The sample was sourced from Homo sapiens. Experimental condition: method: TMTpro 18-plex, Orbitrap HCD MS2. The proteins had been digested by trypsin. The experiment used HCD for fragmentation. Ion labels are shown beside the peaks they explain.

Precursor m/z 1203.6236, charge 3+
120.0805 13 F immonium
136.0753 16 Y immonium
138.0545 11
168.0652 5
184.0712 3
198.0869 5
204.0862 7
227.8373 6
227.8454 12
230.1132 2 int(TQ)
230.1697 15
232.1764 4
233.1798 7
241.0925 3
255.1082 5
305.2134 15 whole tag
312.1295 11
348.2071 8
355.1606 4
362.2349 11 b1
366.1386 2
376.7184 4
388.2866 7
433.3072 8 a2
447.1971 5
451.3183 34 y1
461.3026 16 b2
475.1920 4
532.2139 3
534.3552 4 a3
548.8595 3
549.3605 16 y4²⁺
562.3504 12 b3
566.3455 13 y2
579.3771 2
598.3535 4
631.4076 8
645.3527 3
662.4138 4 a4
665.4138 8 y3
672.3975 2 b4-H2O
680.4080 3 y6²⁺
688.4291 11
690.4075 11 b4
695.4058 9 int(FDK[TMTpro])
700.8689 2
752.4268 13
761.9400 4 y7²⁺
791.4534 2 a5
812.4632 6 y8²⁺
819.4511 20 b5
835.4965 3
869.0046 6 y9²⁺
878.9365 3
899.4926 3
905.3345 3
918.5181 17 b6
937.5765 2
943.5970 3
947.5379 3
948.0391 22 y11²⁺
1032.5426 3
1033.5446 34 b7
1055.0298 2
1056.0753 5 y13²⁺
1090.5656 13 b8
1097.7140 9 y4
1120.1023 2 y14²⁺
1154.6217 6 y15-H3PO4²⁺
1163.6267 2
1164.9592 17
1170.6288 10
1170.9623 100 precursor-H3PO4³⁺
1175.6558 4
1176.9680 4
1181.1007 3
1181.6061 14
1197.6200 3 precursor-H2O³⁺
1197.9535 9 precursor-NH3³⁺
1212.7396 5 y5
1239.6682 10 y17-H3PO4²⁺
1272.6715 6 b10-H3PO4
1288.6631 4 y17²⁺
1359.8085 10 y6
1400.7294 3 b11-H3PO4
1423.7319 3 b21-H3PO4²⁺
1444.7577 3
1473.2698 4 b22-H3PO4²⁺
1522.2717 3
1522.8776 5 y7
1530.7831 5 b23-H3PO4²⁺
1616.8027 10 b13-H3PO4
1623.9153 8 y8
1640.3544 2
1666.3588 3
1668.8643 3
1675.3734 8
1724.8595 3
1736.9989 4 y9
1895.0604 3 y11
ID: [TMTpro]-GVTQEVDGLS[Phospho]QTDGTLTYFDK[TMTpro]VDK[TMTpro], probability 99%
Modifications: a TMTpro tag on the N-terminus, phosphorylation on S10, a TMTpro tag on K21 and a TMTpro tag on K24; Molecular formula: C137[13C]21H254N31[15N]6O55P; Error: +0.3 ppm; Source protein: Phospholipid-transporting ATPase IG (ATP11C, Q8NB49); Observed mass: 3607.849 Da; Stretches of unproven order: L9-S10, T12-D13, G14-T15